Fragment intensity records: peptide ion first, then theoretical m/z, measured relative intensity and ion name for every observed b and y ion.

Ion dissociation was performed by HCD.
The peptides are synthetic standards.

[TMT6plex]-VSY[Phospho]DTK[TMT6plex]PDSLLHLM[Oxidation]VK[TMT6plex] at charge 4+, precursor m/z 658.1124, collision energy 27
329.24:3 b1
368.24:9 y4^2
376.28:15 y1
436.76:10 y5^2
475.34:8 y2
493.31:2 y6^2
585.69:4 y11^3
593.36:9 y8^2
616.82:18 b6^2
619.37:60 y12^3
622.38:13 y3
632.33:33 b12^3
657.72:100 y13^3
670.02:26 b13^3
699.40:12 y10^2
719.04:12 b14^3
722.86:13 b8^2
735.46:12 y4
752.06:4 b15^3
767.74:5 y15^3
774.33:17 b4
822.92:3 b10^2
879.46:18 b11^2
947.99:6 b12^2

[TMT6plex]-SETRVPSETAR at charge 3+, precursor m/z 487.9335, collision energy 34
175.12:36 y1
246.16:4 y2
317.20:4 b1
330.67:24 y6^2
347.20:11 y3
352.20:32 b4^2
446.24:46 b2
493.78:5 b7^2
508.78:100 y9^2
547.29:6 b3
558.30:19 b8^2
563.28:9 y5
573.30:4 y10^2
608.82:21 b9^2
644.34:26 b10^2
660.33:52 y6
759.40:9 y7

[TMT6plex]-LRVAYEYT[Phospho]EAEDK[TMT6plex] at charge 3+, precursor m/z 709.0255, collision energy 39
250.18:13 b2^2
299.72:1 b3^2
335.23:6 b4^2
343.25:6 b1
346.19:2 y4^2
376.28:100 y1
416.77:10 b5^2
481.29:81 b6^2
491.30:51 y2
499.36:5 b2
562.82:23 b7^2
620.35:51 y3
691.38:62 y4
820.42:23 y5
832.52:7 b5
961.57:24 b6
1124.63:3 b7

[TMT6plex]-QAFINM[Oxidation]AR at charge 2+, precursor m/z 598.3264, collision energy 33
175.12:100 y1
246.16:21 y2
358.23:87 b1
429.27:36 b2
576.33:69 b3
620.32:6 y5
689.42:47 b4
767.39:10 y6
803.46:50 b5
838.42:28 y7
950.50:10 b6

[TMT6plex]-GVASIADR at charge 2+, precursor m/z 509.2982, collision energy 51
175.12:100 y1
287.19:33 b1
290.15:6 y2
361.18:5 y3
386.26:36 b2
457.30:50 b3
474.27:3 y4
544.33:54 b4
561.30:3 y5
632.34:3 y6
657.41:4 b5

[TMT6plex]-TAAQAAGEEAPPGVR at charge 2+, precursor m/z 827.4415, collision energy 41
175.12:81 y1
274.19:7 y2
331.22:82 b1
402.26:83 b2
428.26:23 y4
473.29:70 b3
525.31:100 y5
596.35:95 y6
601.35:89 b4
672.39:60 b5
725.39:28 y7
743.42:40 b6
800.45:25 b7
854.44:6 y8
911.46:24 y9
929.49:38 b8
982.50:25 y10
1053.53:30 y11
1058.53:41 b9
1129.57:17 b10
1181.59:11 y12
1252.63:19 y13
1323.67:22 b12
1380.70:2 b13

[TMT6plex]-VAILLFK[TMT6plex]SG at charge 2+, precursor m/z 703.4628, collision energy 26
329.24:59 b1
400.28:34 b2
513.36:63 b3
520.33:28 y3
622.43:97 b7^2
626.44:62 b4
665.95:51 b8^2
667.40:54 y4
739.53:48 b5
780.48:63 y5
886.60:25 b6
893.57:85 y6
1006.65:33 y7
1077.69:100 y8

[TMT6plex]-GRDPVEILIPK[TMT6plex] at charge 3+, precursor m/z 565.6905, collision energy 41
222.15:5 b2^2
237.17:9 y2^2
279.66:25 b3^2
328.19:1 b4^2
376.28:25 y1
377.72:5 b5^2
442.25:60 b6^2
473.33:100 y2
498.79:24 b7^2
555.33:19 b8^2
558.32:8 b3
586.41:8 y3
611.87:2 b9^2
699.50:3 y4
754.44:1 b5
812.58:1 y5
883.48:18 b6
996.57:9 b7
1109.65:8 b8
1222.74:2 b9

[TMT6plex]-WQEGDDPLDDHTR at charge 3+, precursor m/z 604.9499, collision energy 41
175.12:34 y1
207.12:5 y3^2
264.63:4 y4^2
276.17:19 y2
322.14:4 y5^2
378.69:5 y6^2
413.23:100 y3
416.25:57 b1
427.21:11 y7^2
528.25:48 y4
544.31:62 b2
635.27:1 y11^2
643.28:79 y5
673.35:26 b3
730.37:12 b4
756.36:48 y6
845.40:32 b5
853.42:36 y7
960.43:71 b6
968.44:1 y8
1140.49:1 y10

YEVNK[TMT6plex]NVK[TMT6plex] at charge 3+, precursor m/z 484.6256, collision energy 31
293.11:58 b2
376.28:84 y1
392.18:4 b3
432.24:7 b5^2
473.83:28 y4^2
475.34:21 y2
530.85:82 y5^2
580.38:100 y6^2
589.39:35 y3
644.90:26 y7^2
977.53:2 b6

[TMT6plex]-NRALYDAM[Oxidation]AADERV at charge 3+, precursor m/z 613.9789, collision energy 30
118.09:1 y1
250.66:3 b2^2
274.19:9 y2
342.72:1 b4^2
403.23:100 y3
424.25:3 b5^2
481.77:73 b6^2
517.29:6 b7^2
518.26:2 y4
589.29:6 y5
590.80:8 b8^2
626.32:7 b9^2
660.33:9 y6
661.84:5 b10^2
719.35:94 b11^2
783.87:7 b12^2
807.37:2 y7
878.40:11 y8
962.53:2 b6

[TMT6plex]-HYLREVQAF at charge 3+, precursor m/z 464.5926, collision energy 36
166.09:84 y1
184.12:6 b1^2
237.12:10 y2
322.19:1 b3^2
367.23:30 b1
400.24:23 b4^2
464.76:78 b5^2
513.27:2 y8^2
514.30:53 b6^2
530.29:15 b2
578.33:100 b7^2
613.85:6 b8^2
643.38:10 b3
799.48:1 b4
928.52:5 b5
1025.54:4 y8
1027.59:10 b6
1155.65:3 b7